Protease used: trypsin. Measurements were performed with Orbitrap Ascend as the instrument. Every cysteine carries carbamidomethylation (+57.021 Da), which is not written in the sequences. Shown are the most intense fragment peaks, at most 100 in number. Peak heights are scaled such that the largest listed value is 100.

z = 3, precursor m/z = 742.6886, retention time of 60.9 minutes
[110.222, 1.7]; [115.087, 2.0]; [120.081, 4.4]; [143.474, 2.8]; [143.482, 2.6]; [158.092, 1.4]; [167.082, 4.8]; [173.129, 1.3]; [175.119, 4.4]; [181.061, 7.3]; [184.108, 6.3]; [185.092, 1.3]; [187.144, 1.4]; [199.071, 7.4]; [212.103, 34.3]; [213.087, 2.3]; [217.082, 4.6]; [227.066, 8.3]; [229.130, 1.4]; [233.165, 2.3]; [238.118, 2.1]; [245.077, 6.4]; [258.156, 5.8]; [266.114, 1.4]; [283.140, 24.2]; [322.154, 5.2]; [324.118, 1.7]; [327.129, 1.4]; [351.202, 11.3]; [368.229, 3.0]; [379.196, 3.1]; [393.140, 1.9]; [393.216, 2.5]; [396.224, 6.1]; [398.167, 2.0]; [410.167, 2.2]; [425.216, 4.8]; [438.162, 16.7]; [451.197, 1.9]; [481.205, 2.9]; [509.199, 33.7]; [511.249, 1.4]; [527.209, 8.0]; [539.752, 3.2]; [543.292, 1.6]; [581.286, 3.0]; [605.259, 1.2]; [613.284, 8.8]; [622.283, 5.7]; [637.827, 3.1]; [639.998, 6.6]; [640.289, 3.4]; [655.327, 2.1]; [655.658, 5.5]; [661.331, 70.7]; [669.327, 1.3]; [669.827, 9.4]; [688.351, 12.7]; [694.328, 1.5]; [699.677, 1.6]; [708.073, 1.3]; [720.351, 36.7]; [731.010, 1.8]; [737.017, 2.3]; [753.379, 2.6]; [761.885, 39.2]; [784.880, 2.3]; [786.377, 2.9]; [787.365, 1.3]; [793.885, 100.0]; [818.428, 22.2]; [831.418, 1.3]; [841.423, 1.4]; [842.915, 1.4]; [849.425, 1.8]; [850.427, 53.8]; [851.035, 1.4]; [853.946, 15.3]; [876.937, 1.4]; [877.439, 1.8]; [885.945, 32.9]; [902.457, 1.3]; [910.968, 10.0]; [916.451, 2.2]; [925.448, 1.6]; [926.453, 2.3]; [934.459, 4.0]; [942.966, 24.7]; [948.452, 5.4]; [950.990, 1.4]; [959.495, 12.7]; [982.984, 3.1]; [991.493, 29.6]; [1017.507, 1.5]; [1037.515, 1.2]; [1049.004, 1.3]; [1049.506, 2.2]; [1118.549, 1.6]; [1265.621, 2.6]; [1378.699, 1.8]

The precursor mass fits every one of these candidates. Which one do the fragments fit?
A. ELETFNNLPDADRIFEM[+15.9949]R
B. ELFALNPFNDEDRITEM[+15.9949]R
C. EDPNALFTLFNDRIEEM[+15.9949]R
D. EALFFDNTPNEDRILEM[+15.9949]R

EDPNALFTLFNDRIEEM[+15.9949]R, choice C. How many b and y ions does each candidate match? 5 for A, 4 for B, 19 for C and 4 for D.

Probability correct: 0.99
Interpreted peaks:
ion	m/z
F immonium	120.081
y1-NH3	158.092
y1	175.119
PN-CO internal	184.108
DP-CO internal	185.092
PN internal	212.103
DP internal	213.087
a2	217.082
b2-H2O	227.066
b2	245.077
y2-CH4SO	258.156
PNA internal	283.140
y2	322.154
b3-H2O	324.118
DPN internal	327.129
y6-CH4SO 2+	393.216
PNAL internal	396.224
DPNA internal	398.167
y6 2+	425.216
b4-H2O	438.162
y3	451.197
b5-H2O	509.199
b5	527.209
y8 2+	539.752
PNALF internal	543.292
y9-CH4SO 2+	581.286
y9 2+	613.284
b6-H2O	622.283
y10-CH4SO 2+	637.827
b6	640.289
y16 3+	661.331
y10 2+	669.827
y11-CH4SO 2+	688.351
y17 3+	699.677
y11 2+	720.351
parent-NH3 3+	737.017
y12-CH4SO 2+	761.885
y12-H2O 2+	784.880
b7	787.365
y12 2+	793.885
y13-CH4SO 2+	818.428
y6-H2O	831.418
y13-H2O 2+	841.423
y6	849.425
y13 2+	850.427
y14-CH4SO 2+	853.946
y14-H2O 2+	876.937
y14-NH3 2+	877.439
y14 2+	885.945
y15-CH4SO 2+	910.968
y15-NH3 2+	934.459
y15 2+	942.966
y16-CH4SO 2+	959.495
y16-NH3 2+	982.984
y16 2+	991.493
y17 2+	1049.004
y17 2+ isotope	1049.506